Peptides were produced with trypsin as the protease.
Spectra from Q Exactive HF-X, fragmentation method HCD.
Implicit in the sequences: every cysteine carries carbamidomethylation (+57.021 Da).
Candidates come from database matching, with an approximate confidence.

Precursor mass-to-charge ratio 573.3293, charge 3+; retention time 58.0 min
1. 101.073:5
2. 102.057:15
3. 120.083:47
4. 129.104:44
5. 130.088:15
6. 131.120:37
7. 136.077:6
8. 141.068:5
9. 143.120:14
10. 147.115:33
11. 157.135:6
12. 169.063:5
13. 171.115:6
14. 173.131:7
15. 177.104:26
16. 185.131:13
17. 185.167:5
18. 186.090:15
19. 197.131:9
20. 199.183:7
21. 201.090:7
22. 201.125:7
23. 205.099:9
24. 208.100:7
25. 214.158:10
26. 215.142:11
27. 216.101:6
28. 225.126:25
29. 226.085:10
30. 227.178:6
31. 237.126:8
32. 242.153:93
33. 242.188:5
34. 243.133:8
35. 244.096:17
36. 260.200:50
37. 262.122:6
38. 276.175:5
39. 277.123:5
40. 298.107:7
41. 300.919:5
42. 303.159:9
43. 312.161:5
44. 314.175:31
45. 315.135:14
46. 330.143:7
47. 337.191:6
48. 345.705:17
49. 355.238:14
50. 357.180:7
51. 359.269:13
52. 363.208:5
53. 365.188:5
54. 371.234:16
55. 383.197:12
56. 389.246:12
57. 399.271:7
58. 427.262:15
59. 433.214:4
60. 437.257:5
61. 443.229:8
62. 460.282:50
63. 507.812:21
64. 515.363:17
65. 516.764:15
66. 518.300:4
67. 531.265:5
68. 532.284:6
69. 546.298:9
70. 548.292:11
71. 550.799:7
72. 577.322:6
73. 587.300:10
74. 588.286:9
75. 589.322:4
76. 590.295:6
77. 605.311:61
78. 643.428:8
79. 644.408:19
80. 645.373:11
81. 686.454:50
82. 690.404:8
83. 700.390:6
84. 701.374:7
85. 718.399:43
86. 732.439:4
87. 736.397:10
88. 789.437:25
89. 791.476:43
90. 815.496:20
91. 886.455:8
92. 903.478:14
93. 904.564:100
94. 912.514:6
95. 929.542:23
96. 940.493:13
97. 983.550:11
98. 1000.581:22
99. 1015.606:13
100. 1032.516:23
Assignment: KFSGQGIANEILAEIK
Confidence in the match: 0.99
Modifications: none | Molecular formula: C77H128N20O24 | Theoretical neutral mass: 1716.9410 Da | Explained intensity: 55% | Cleavages seen: 12 of 15 | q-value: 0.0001 | Source protein: GNAT family N-acetyltransferase (RAK27_00005, A0AAW9JWF8) | Taxon: Carnobacterium maltaromaticum | Measured neutral mass: 1716.966 Da
Peaks accounted for:
- imm. Q, 101.073
- imm. E, 102.057
- imm. F, 120.083
- y1-H2O, 129.104
- y1-NH3, 130.088
- y1, 147.115
- int(GIA), 242.153
- y2-H2O, 242.188
- y2, 260.200
- b2, 276.175
- b6(2+), 303.159
- int(LAE), 314.175
- int(ANE), 315.135
- int(SGQG), 330.143
- int(NEI), 357.180
- b3, 363.208
- y3-H2O, 371.234
- y3, 389.246
- int(EILA), 427.262
- y4, 460.282
- b10(2+), 516.764
- b5-NH3, 531.265
- b5, 548.292
- b6-H2O, 587.300
- b6-NH3, 588.286
- b6, 605.311
- y6, 686.454
- a7, 690.404
- b7-H2O, 700.390
- b7-NH3, 701.374
- b7, 718.399
- b8, 789.437
- y7, 815.496
- b9-NH3, 886.455
- b9, 903.478
- y8-NH3, 912.514
- y8, 929.542
- y9-NH3, 983.550
- y9, 1000.581
- b10, 1032.516